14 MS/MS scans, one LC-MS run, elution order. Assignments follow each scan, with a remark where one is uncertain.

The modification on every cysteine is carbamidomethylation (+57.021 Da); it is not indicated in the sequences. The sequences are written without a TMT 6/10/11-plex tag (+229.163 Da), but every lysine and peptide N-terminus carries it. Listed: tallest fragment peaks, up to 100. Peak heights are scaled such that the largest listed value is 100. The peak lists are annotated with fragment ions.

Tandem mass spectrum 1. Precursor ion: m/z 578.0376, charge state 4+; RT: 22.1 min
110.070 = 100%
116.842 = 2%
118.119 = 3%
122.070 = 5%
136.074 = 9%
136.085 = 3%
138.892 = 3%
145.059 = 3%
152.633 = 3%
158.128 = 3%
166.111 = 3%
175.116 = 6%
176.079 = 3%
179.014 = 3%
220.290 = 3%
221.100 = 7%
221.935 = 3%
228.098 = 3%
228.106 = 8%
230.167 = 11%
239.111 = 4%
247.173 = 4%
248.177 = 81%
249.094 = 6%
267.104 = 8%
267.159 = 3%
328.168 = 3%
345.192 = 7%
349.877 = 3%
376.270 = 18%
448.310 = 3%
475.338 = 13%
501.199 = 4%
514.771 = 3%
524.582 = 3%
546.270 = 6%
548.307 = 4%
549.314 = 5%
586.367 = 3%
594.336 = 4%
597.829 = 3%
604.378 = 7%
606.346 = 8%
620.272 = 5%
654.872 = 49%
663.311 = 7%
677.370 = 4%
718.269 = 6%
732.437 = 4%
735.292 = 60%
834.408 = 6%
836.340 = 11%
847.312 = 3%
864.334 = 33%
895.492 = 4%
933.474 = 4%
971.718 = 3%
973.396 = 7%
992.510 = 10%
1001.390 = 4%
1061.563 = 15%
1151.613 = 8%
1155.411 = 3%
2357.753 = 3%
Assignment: unassigned

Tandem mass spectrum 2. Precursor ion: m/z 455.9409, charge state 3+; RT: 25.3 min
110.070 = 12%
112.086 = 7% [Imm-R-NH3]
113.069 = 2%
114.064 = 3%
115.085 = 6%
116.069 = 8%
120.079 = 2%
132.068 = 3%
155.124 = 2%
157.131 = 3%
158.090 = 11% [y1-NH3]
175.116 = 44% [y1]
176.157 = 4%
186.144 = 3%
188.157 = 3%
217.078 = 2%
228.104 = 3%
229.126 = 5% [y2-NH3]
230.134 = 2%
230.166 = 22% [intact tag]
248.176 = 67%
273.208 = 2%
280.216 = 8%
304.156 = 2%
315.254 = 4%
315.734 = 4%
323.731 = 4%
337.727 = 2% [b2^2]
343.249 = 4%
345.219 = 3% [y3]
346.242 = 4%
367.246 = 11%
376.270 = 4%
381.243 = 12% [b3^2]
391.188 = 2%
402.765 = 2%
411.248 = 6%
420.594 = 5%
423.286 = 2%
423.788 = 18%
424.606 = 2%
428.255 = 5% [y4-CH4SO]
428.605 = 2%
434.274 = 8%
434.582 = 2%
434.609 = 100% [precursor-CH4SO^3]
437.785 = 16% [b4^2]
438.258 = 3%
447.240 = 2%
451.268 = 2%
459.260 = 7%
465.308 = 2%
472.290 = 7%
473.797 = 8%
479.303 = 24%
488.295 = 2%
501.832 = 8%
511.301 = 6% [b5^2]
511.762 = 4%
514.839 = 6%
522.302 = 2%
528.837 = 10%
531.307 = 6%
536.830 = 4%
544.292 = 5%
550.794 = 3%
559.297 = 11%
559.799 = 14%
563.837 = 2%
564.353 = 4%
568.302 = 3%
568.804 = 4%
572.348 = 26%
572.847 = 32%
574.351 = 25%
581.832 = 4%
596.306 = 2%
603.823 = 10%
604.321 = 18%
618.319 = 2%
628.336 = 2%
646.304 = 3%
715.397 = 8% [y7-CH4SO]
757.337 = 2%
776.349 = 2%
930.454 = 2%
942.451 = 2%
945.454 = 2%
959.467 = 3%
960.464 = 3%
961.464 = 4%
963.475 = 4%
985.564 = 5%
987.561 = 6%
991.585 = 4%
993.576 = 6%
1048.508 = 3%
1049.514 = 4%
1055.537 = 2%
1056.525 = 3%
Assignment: KSSLM(ox)VAR, possible

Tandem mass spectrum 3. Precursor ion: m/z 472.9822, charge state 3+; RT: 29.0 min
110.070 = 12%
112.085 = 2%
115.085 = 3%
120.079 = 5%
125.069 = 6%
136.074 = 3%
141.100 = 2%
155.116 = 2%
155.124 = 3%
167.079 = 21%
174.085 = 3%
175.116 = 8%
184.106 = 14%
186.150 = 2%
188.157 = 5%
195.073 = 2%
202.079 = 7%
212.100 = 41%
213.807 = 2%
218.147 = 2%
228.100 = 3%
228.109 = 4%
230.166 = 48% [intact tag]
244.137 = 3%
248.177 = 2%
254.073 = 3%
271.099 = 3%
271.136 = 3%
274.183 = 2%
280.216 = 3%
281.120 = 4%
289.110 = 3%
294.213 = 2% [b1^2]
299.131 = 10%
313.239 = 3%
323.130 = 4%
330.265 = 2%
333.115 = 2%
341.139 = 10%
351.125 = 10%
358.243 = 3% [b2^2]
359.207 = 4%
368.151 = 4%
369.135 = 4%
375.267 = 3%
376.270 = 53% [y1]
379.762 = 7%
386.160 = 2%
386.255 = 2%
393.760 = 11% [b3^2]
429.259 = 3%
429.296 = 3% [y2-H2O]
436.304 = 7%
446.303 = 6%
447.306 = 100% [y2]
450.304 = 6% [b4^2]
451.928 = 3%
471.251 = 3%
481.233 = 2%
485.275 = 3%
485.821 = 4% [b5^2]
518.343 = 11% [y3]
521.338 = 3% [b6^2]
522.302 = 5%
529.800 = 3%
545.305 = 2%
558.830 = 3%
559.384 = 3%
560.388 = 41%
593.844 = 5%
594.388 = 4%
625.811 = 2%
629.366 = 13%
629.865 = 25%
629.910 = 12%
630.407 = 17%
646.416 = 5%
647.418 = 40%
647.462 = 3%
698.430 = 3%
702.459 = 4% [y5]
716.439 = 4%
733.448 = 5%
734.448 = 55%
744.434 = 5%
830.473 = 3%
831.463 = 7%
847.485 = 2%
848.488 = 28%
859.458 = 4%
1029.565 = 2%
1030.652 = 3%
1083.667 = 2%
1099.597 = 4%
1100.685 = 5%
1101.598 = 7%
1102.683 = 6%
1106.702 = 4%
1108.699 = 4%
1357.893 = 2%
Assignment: KQALAAK, likely

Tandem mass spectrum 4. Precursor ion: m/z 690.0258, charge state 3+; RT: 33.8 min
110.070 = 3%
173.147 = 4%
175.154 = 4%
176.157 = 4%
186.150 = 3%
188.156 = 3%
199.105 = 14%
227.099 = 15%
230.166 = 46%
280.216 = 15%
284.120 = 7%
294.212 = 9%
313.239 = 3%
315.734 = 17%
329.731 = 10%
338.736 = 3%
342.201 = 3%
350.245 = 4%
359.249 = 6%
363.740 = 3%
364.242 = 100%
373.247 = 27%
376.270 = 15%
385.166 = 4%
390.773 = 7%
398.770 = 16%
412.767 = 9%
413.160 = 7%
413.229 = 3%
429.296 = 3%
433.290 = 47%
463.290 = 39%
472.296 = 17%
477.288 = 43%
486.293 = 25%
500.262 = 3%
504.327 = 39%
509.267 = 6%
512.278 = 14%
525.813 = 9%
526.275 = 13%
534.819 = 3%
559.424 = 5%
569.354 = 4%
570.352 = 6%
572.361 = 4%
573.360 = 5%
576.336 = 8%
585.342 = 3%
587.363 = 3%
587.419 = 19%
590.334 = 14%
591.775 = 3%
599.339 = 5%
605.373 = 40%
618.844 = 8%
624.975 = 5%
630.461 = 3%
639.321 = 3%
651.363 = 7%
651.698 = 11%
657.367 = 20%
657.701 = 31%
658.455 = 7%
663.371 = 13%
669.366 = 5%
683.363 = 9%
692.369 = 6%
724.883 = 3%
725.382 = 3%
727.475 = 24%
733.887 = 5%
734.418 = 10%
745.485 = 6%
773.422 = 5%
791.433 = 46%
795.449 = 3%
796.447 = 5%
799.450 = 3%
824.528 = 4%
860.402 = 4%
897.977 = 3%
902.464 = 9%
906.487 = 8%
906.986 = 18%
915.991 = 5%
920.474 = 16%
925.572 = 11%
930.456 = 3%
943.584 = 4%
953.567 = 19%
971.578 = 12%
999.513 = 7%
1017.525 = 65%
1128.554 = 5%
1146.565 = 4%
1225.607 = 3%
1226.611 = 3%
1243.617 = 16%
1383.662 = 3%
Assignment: unknown

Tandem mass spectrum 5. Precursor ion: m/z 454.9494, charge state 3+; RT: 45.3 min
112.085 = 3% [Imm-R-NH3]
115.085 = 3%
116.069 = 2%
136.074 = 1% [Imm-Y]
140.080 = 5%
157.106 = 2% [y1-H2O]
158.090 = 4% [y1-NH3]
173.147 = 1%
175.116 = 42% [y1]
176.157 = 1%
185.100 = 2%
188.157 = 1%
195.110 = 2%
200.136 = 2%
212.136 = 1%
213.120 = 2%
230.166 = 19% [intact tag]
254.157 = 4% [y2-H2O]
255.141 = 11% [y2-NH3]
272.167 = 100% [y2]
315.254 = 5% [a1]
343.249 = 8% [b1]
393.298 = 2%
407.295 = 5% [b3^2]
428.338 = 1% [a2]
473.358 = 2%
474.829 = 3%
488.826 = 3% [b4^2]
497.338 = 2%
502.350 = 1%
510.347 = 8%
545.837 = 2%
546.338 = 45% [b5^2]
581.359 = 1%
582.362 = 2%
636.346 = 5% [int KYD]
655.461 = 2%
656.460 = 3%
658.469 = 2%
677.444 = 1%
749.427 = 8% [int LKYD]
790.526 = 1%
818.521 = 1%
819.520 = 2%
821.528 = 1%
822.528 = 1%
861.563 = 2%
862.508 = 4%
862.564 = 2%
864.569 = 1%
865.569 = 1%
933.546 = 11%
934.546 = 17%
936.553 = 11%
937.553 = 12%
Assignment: LLKYDPR, likely

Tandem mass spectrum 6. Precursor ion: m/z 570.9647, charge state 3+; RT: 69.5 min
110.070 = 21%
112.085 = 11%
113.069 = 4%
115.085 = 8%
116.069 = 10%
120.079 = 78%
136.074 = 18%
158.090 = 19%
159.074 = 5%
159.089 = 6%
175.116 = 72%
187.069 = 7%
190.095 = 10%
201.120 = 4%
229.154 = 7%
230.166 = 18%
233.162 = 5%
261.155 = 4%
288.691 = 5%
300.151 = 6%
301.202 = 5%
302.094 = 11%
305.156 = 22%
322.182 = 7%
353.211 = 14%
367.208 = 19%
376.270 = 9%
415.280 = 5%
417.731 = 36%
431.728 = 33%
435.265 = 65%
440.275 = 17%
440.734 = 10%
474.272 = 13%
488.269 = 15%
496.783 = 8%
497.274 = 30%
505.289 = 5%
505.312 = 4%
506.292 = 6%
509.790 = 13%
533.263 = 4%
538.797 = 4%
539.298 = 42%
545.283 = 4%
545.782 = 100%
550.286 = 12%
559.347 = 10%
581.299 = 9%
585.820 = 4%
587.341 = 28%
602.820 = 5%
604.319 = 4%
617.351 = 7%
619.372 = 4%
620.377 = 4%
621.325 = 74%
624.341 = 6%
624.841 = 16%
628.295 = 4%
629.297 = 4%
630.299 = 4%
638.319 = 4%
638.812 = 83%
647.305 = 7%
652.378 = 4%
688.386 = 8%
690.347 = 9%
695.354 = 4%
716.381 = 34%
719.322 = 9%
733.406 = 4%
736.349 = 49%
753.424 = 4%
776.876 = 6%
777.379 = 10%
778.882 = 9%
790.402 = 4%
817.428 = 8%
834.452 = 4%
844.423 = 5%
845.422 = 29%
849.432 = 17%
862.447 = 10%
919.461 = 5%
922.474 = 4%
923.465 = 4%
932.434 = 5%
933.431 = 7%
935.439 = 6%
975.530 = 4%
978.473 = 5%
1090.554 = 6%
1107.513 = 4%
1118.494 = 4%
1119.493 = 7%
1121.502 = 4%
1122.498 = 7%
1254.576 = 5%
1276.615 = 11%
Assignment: unassigned

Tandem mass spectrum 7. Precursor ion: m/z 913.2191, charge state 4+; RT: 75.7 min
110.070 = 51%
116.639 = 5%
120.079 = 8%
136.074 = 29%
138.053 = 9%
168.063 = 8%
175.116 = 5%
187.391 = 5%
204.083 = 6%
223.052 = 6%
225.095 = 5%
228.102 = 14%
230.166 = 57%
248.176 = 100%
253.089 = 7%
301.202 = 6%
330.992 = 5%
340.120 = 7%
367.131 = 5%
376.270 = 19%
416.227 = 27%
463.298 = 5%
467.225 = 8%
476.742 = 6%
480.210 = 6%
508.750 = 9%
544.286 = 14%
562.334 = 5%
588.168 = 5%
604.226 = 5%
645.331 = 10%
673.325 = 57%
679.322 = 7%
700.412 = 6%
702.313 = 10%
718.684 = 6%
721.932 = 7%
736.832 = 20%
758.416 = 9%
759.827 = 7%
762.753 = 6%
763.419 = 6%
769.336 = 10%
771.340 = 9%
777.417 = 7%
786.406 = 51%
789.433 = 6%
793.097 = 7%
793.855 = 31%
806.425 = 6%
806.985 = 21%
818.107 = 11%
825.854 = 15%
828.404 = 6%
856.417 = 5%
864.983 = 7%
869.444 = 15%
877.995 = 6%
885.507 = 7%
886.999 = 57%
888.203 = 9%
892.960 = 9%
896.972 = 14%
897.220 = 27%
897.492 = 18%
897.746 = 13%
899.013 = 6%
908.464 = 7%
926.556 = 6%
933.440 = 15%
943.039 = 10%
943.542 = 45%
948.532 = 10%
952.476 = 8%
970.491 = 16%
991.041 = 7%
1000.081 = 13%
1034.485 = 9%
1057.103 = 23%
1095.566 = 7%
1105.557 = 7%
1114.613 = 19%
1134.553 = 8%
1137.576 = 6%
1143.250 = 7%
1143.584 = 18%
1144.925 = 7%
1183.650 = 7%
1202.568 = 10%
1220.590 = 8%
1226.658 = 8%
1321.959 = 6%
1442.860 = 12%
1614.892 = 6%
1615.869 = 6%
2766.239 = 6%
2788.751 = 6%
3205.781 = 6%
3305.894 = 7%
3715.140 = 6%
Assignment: unassigned

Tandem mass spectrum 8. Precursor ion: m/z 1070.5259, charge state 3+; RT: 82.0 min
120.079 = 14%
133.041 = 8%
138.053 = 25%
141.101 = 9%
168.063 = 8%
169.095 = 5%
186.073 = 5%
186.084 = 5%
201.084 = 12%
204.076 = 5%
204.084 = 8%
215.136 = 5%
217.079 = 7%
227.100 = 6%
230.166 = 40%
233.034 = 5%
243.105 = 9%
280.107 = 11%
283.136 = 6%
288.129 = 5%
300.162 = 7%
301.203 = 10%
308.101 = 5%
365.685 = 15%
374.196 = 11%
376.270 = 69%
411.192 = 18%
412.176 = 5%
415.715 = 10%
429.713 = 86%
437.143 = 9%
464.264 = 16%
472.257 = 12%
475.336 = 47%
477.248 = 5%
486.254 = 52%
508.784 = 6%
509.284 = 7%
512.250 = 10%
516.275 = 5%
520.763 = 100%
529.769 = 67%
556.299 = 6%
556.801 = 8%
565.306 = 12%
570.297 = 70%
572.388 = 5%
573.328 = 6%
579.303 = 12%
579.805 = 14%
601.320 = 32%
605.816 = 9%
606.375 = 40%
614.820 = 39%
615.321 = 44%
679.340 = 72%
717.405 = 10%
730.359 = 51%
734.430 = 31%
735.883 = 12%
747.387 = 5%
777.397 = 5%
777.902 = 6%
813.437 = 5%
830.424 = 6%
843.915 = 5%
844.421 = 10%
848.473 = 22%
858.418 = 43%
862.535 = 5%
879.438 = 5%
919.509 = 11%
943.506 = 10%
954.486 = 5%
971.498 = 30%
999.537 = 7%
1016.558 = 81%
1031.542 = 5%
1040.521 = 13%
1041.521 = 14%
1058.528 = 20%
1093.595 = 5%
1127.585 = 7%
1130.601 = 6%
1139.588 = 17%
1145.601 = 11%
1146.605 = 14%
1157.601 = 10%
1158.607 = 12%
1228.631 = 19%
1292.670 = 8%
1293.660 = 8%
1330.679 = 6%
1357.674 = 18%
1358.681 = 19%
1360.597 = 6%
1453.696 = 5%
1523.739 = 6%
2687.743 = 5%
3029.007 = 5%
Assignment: no peptide assigned

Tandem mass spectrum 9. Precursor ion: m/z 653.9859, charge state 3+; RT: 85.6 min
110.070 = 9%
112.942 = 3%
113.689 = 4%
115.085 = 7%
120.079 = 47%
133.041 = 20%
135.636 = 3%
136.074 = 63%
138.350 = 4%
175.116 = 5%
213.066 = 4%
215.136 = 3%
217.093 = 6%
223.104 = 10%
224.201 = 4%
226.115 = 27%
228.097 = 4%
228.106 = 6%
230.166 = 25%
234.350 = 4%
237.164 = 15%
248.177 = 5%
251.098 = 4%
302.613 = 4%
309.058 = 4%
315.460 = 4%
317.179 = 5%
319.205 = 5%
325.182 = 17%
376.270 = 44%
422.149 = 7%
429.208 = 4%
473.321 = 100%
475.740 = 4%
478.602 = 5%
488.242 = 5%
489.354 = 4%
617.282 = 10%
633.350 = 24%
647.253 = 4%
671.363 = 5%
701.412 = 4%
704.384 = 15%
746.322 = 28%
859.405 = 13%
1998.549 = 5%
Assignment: no confident match

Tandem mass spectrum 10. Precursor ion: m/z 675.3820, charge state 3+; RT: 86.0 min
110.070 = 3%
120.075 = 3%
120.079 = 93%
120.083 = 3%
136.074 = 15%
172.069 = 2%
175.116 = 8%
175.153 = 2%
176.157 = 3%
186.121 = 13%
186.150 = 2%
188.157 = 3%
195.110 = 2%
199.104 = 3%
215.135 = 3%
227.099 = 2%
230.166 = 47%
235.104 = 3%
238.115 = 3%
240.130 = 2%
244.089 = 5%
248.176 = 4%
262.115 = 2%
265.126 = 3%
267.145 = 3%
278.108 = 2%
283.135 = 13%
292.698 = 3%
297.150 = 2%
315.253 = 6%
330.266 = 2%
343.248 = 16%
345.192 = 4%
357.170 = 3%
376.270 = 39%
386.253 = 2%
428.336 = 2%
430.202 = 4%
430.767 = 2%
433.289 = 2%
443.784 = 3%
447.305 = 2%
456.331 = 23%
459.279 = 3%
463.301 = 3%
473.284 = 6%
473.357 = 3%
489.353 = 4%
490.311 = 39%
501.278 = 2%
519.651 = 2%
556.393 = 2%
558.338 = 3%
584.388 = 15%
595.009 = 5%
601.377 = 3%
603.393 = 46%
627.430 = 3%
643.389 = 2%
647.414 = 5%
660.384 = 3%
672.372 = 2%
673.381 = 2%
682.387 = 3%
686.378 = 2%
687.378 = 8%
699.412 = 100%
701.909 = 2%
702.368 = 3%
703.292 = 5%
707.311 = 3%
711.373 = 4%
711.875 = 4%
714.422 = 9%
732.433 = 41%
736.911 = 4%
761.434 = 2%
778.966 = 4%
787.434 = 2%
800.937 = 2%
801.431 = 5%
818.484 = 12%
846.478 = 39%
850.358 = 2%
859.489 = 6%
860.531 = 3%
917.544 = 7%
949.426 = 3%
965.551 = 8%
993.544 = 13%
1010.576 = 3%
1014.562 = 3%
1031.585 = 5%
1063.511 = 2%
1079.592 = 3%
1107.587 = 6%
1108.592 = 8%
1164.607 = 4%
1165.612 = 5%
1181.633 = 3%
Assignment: no confident match

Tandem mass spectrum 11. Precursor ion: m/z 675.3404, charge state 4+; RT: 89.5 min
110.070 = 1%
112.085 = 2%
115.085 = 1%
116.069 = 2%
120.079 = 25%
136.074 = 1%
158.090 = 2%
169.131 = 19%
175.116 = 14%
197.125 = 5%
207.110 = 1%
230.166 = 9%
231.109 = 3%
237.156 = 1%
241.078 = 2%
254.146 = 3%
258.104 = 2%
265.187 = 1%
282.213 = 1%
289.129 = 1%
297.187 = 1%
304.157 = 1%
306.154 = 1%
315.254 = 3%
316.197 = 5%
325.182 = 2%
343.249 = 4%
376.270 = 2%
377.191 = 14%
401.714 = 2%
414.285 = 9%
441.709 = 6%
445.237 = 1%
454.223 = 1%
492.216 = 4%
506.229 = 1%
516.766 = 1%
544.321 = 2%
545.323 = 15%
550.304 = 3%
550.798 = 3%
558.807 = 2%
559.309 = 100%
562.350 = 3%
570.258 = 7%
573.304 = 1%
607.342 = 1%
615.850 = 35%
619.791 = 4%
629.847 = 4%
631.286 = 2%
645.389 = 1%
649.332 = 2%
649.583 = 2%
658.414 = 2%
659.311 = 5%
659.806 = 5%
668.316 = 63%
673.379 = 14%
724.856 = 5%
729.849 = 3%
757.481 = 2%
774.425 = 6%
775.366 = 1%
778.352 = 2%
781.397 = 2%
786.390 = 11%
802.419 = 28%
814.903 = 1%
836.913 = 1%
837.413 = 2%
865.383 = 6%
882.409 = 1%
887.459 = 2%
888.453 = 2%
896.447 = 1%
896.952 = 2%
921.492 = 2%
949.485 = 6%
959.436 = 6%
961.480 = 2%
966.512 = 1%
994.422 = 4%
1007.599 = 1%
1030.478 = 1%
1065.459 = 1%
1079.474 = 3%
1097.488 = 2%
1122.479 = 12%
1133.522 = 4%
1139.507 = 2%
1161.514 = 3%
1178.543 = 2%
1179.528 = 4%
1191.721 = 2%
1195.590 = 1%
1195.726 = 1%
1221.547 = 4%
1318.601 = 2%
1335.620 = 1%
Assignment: no confident match

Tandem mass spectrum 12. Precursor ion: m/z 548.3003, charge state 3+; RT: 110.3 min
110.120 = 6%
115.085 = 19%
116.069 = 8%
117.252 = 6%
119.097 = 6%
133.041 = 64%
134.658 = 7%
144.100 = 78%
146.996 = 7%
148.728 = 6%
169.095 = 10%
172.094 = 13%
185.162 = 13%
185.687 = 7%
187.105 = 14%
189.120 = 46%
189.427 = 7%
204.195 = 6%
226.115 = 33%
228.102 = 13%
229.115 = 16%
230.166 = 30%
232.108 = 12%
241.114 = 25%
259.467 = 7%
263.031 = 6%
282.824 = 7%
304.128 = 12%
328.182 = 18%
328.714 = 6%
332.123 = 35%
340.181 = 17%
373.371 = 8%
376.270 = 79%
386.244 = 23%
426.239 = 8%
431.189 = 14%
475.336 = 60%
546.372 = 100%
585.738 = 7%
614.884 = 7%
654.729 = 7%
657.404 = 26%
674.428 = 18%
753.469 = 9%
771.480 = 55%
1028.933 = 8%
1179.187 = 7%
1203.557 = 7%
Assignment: unidentified

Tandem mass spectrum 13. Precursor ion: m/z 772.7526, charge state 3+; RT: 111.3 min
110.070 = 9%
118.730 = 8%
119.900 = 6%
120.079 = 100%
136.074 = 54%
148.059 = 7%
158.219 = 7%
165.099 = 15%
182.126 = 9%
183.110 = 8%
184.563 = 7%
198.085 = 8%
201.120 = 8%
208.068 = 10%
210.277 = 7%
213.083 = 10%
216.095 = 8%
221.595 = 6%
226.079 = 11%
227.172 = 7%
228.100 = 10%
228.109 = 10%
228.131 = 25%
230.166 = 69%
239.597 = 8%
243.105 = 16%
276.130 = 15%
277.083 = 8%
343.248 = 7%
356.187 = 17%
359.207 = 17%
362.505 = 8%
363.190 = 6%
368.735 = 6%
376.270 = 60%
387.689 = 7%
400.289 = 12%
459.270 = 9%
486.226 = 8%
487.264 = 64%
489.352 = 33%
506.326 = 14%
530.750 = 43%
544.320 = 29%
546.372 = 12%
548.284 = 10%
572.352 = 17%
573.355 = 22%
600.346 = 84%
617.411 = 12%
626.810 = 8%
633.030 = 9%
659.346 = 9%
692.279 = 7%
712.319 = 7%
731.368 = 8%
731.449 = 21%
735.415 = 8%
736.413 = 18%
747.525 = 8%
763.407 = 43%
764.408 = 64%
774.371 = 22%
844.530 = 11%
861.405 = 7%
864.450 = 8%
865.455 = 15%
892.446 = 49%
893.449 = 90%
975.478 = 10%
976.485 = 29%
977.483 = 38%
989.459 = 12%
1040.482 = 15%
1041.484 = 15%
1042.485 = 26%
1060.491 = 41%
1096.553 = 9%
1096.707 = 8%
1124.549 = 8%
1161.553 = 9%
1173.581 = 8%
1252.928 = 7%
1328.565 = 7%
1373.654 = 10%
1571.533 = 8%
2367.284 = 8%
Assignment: unassigned

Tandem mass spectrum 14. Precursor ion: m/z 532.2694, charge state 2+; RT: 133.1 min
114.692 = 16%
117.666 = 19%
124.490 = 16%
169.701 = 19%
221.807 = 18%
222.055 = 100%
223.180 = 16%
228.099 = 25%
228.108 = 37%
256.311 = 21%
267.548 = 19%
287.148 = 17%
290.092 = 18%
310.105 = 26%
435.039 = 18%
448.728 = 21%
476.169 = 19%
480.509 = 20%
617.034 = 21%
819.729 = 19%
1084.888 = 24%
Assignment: no peptide assigned

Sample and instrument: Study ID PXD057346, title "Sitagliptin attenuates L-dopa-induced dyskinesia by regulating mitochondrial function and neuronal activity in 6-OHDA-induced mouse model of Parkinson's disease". Species: Mus musculus. Conditions of this sample: run type: fraction series; material: striatum; mixed conditions: vehicle + L-dopa and sitagliptin + L-dopa; fraction: fraction 01. Digestion: trypsin. Note that the data were acquired on Orbitrap Exploris 240 with HCD fragmentation.